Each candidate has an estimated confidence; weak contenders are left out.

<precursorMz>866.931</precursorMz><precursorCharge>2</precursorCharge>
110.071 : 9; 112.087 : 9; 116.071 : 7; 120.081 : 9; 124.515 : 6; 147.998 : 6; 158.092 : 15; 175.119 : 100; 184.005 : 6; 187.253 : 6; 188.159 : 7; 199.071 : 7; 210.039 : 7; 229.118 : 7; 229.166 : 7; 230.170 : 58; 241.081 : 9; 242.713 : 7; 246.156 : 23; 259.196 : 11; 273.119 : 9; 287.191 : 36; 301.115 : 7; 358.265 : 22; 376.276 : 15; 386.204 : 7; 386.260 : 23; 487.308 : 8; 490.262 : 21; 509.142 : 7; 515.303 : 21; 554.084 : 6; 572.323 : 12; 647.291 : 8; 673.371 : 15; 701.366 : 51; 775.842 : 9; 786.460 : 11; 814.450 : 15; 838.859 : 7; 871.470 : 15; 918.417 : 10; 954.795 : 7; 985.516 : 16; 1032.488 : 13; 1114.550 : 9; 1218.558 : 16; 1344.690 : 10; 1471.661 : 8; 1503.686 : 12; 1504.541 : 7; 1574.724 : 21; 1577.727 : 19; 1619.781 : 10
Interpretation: (tmt)-GVEGELGNEESLDR
Confidence: very strong, 99%
Chemical formula: C68[13C]4H118N19[15N]O29 | Calculated mass: 1731.8478 Da | Matched intensity: 66% | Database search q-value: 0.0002 | Protein: A-kinase anchor protein 1, mitochondrial (AKAP1, Q92667) | Position in protein: 299-312 | Organism: Homo sapiens | Neutral mass: 1731.847 Da | Order taken from the database: S11-D13
Explained peaks:
110.071 : 9 "unknown"; 112.087 : 9 "imm. R-NH3"; 116.071 : 7 "unknown"; 120.081 : 9 "unknown"; 124.515 : 6 "unknown"; 147.998 : 6 "unknown"; 158.092 : 15 "y1-NH3"; 175.119 : 100 "y1"; 184.005 : 6 "unknown"; 187.253 : 6 "unknown"; 188.159 : 7 "unknown"; 199.071 : 7 "unknown"; 210.039 : 7 "unknown"; 229.118 : 7 "internal-VE"; 229.166 : 7 "unknown"; 230.170 : 58 "tag ion"; 241.081 : 9 "unknown"; 242.713 : 7 "unknown"; 246.156 : 23 "unknown"; 259.196 : 11 "a1"; 273.119 : 9 "y2-NH3"; 287.191 : 36 "b1"; 301.115 : 7 "internal-GNE"; 358.265 : 22 "a2"; 376.276 : 15 "unknown"; 386.204 : 7 "y3-NH3"; 386.260 : 23 "b2"; 487.308 : 8 "a3"; 490.262 : 21 "y4"; 509.142 : 7 "unknown"; 515.303 : 21 "b3"; 554.084 : 6 "unknown"; 572.323 : 12 "b4"; 647.291 : 8 "unknown"; 673.371 : 15 "a5"; 701.366 : 51 "b5"; 775.842 : 9 "unknown"; 786.460 : 11 "a6"; 814.450 : 15 "b6"; 838.859 : 7 "unknown"; 871.470 : 15 "b7"; 918.417 : 10 "unknown"; 954.795 : 7 "unknown"; 985.516 : 16 "b8"; 1032.488 : 13 "y9"; 1114.550 : 9 "b9"; 1218.558 : 16 "y11"; 1344.690 : 10 "unknown"; 1471.661 : 8 "unknown"; 1503.686 : 12 "unknown"; 1504.541 : 7 "unknown"; 1574.724 : 21 "unknown"; 1577.727 : 19 "unknown"; 1619.781 : 10 "unknown"

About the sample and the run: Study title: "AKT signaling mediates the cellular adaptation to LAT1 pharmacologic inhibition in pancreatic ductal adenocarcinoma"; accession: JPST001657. The sample derives from Homo sapiens. Experimental condition: strain: MIA PaCa-2; material: cells. Digestion: trypsin. The data come from Q Exactive.